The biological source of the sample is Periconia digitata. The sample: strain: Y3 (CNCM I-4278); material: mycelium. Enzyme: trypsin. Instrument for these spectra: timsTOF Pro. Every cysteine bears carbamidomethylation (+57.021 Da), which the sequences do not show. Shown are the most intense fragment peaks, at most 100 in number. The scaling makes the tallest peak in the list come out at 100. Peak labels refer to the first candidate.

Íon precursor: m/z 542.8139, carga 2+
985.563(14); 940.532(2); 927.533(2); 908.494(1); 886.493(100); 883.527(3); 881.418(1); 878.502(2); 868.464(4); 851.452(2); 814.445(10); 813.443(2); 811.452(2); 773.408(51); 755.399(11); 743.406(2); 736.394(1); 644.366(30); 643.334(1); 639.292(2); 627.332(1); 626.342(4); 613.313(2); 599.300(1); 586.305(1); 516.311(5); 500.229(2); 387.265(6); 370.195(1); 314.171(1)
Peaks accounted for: 387.27 y3, 516.31 y4, 644.37 y5, 773.41 y6, 886.49 y7, 985.56 y8, 811.45 b7, 627.33 y5-NH3, 314.17 y5-NH3^2, 755.40 y6-H2O, 500.23 int LEQE
Proposed sequence: VVLEQELVR
Reliability: firm
Next best: none close
Modified residues: none
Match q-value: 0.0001
Protein: Meiotic expression up-regulated protein 14 (PDIGIT_LOCUS8807, A0A9W4XWB3)
Residues: 168-176
Species: Periconia digitata
Measured neutral mass: 1083.613 Da
Specificity: one end was not made by the enzyme